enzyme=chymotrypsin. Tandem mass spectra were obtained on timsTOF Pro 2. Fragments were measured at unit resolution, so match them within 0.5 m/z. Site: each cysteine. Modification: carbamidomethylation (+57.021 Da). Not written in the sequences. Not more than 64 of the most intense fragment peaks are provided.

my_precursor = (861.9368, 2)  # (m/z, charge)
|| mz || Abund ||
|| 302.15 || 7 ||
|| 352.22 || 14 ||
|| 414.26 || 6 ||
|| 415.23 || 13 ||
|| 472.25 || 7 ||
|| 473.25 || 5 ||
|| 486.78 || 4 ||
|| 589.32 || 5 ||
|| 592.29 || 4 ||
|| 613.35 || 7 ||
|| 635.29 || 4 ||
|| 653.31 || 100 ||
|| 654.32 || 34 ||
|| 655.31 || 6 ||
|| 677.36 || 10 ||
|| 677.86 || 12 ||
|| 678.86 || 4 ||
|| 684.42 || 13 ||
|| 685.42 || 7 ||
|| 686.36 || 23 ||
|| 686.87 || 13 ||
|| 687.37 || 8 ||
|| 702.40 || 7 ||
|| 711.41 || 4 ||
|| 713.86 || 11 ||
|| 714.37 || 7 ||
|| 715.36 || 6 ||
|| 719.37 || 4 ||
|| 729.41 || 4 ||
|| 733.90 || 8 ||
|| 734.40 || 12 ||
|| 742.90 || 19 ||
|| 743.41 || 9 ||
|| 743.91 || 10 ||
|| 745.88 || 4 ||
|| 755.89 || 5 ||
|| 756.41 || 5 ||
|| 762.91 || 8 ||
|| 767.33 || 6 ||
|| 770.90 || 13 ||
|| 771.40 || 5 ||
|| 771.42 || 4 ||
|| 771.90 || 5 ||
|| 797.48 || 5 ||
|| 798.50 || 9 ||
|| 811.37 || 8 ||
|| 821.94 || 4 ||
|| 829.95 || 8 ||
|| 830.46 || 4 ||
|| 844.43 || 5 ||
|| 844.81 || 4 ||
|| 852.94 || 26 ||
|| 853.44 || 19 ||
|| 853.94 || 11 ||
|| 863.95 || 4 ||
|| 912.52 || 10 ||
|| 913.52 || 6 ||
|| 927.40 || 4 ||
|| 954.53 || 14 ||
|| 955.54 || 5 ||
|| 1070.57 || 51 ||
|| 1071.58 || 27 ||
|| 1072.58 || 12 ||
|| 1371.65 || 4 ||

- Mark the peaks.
  352.22 = y3 +IGY | 653.31 = y6 +PGM[+15.9949] | 811.37 = y8 +GT | 719.37 = y15 2+ | 414.26 = b5 | 613.35 = b7 +KA | 684.42 = b8 +A | 797.48 = b9 +L | 912.52 = b10 +D | 1070.57 = b12 +GT | 1371.65 = b15 +PGM[+15.9949] | 686.36 = b15 2+ | 742.90 = b16 2+ +I | 635.29 = y6-H2O | 852.94 = precursor-H2O 2+ | 654.32 = y6 M+1 | 685.42 = b8 M+1 | 913.52 = b10 M+1 | 1071.58 = b12 M+1

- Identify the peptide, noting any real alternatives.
  TLAGAKAALDGTPGM[+15.9949]IGY
Reliability: highly likely, 95%

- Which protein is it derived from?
  Dihydropteridine reductase (QDPR, P09417), residues 133 to 150.

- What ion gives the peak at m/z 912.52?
  Peak m/z 912.52 -> b10: the first 10 residues (TLAGAKAALD), charge 1+.

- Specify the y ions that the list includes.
  y3, y6, y8 and y15.

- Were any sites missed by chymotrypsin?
  Uncut after L2 and L9; total 2.